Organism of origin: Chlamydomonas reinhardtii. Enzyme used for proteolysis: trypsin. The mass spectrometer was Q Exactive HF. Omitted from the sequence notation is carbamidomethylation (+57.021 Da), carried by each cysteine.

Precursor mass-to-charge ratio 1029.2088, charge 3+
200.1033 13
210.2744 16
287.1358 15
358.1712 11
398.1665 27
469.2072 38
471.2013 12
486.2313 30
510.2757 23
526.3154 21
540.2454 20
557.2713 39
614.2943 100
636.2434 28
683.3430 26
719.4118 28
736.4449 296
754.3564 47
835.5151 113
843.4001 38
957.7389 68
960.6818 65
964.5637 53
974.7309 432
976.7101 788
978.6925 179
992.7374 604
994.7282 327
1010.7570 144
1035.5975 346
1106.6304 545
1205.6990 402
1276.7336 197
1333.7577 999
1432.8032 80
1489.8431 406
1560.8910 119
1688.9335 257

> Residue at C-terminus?
R, arginine.

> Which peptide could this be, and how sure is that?
QSAQAQSAAGAAAGGVAGAAGVGAVAAEVPLHLTR
Conf.: high, 99%

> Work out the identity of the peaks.
int(AQ) at 200.10 | b3 at 287.14 | int(SAQA) at 358.17 | b4-17 at 398.17 | b5-17 at 469.21 | b5 at 486.23 | y4 at 526.32 | b6 at 614.29 | y6-17 at 719.41 | y6 at 736.44 | b8-18 at 754.36 | y7 at 835.52 | b9 at 843.40 | y8 at 964.56 | y9 at 1035.60 | y10 at 1106.63 | y11 at 1205.70 | y12 at 1276.73 | y13 at 1333.76 | y14 at 1432.80 | y15 at 1489.84 | y16 at 1560.89 | y18 at 1688.93